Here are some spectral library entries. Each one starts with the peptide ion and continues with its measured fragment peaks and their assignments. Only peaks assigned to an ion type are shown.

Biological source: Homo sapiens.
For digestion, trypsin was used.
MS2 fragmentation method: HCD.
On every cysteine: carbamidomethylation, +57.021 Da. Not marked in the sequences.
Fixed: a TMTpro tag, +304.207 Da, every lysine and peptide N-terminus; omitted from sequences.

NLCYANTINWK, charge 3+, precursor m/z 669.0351
m/z 136.075 intensiteit 51.9 imm(Y)
m/z 159.092 intensiteit 20.3 imm(W)
m/z 305.215 intensiteit 17.1 whole tag
m/z 419.258 intensiteit 17.8 b1
m/z 451.321 intensiteit 100.0 y1
m/z 532.342 intensiteit 18.4 b2
m/z 637.403 intensiteit 16.4 y2
m/z 692.374 intensiteit 37.2 b3
m/z 751.445 intensiteit 21.6 y3
m/z 855.433 intensiteit 17.9 b4
m/z 926.478 intensiteit 19.1 b5
Estimated confidence: firm

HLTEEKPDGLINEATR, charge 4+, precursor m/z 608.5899
m/z 110.071 intensiteit 16.9 imm(H)
m/z 175.119 intensiteit 19.3 y1
m/z 185.092 intensiteit 6.6 int(PD-CO)
m/z 213.087 intensiteit 12.9 int(PD)
m/z 221.641 intensiteit 28.8 b1(2+)
m/z 231.097 intensiteit 9.8 int(TE)
m/z 259.140 intensiteit 4.7 y2-NH3
m/z 270.108 intensiteit 19.3 int(PDG)
m/z 278.183 intensiteit 12.4 b2(2+)
m/z 305.215 intensiteit 44.5 whole tag
m/z 319.702 intensiteit 29.6 b3-H2O(2+)
m/z 328.707 intensiteit 31.0 b3(2+)
m/z 347.204 intensiteit 15.5 y3
m/z 360.139 intensiteit 4.5 int(TEE)
m/z 383.192 intensiteit 8.6 int(PDGL)
m/z 384.223 intensiteit 17.5 b4-H2O(2+)
m/z 393.229 intensiteit 16.6 b4(2+)
m/z 414.280 intensiteit 19.9 a1
m/z 442.274 intensiteit 100.0 b1
m/z 448.744 intensiteit 10.1 b5-H2O(2+)
m/z 449.604 intensiteit 18.9 b6(3+)
m/z 457.749 intensiteit 16.9 b5(2+)
m/z 476.246 intensiteit 12.1 y4
m/z 520.297 intensiteit 5.3 b8(3+)
m/z 543.282 intensiteit 4.9 y10(2+)
m/z 555.358 intensiteit 20.9 b2
m/z 562.354 intensiteit 11.8 int(EK)
m/z 573.261 intensiteit 7.6 y5-NH3
m/z 590.289 intensiteit 43.9 y5
m/z 656.406 intensiteit 5.7 b3
m/z 673.902 intensiteit 23.8 b6(2+)
m/z 691.394 intensiteit 8.8 int(EEK)
m/z 703.371 intensiteit 29.0 y6
m/z 759.437 intensiteit 8.7 y11(2+)
m/z 785.447 intensiteit 7.8 b4
m/z 792.445 intensiteit 7.3 int(TEEK)
m/z 816.455 intensiteit 5.2 y7
m/z 873.477 intensiteit 52.2 y8
m/z 914.493 intensiteit 7.8 b5
m/z 988.504 intensiteit 19.8 y9
m/z 1085.557 intensiteit 51.6 y10
Estimated confidence: firm

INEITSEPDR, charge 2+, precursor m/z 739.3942
m/z 112.087 intensiteit 9.0 imm(R-NH3)
m/z 158.093 intensiteit 7.0 y1-NH3
m/z 175.119 intensiteit 100.0 y1
m/z 213.087 intensiteit 7.6 int(PD)
m/z 244.093 intensiteit 6.7 int(NE)
m/z 273.118 intensiteit 9.9 y2-NH3
m/z 305.215 intensiteit 21.3 whole tag
m/z 357.177 intensiteit 4.9 int(NEI)
m/z 370.172 intensiteit 35.2 y3-NH3
m/z 387.199 intensiteit 69.4 y3
m/z 390.305 intensiteit 18.2 a1
m/z 418.300 intensiteit 26.0 b1
m/z 516.240 intensiteit 5.5 y4
m/z 532.340 intensiteit 9.2 b2
m/z 603.272 intensiteit 8.7 y5
m/z 633.390 intensiteit 5.9 a3
m/z 661.385 intensiteit 33.5 b3
m/z 704.320 intensiteit 10.6 y6
m/z 730.390 intensiteit 5.0 precursor-H2O(2+)
m/z 730.887 intensiteit 8.8 precursor-NH3(2+)
m/z 746.472 intensiteit 4.9 a4
m/z 774.469 intensiteit 18.2 b4
m/z 817.404 intensiteit 23.5 y7
m/z 875.517 intensiteit 8.9 b5
m/z 944.534 intensiteit 6.0 b6-H2O
m/z 946.445 intensiteit 7.6 y8
m/z 962.550 intensiteit 6.5 b6
m/z 1043.462 intensiteit 5.7 y9-NH3
m/z 1060.488 intensiteit 24.9 y9
m/z 1073.584 intensiteit 6.7 b7-H2O
m/z 1091.593 intensiteit 11.9 b7
Estimated confidence: firm